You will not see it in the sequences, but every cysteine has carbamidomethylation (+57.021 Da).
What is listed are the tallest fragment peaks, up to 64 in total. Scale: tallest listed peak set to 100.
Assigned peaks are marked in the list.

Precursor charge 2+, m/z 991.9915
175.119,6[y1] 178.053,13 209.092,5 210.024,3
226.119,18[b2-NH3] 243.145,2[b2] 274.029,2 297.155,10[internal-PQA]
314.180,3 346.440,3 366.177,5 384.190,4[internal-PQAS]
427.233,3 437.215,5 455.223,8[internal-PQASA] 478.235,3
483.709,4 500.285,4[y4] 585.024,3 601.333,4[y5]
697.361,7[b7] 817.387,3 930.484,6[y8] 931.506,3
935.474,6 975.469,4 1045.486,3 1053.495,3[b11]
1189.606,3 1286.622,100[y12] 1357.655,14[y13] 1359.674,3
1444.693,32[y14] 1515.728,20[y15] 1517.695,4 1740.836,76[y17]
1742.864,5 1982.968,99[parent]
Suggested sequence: NKPQASAPGSDLSETPVER (prob. 0.99)
Mods: none | Bond coverage: 9 of 18 | Protein: PIN2/TERF1-interacting telomerase inhibitor 1 (Pinx1, Q9CZX5) | Organism: Mus musculus | Precursor neutral mass: 1981.968 Da | Order taken from the database: N1-K2, P3-Q4, P8-D11, L12-E14, P16-E18

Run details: Sample source (organism): Mus musculus. Experimental condition: strain: EGFP-SSC cell line; material: spermatogonial stem cell lysate; treatment: H3K9me2 peptide bait; time: 48 h differentiation co-culture; extract: biotin-streptavidin peptide pull-down, on-bead digest. Digest: trypsin. Measured on Orbitrap Fusion Lumos. Multiply charged fragments may be listed at their singly charged m/z, since the data were charge-deconvoluted.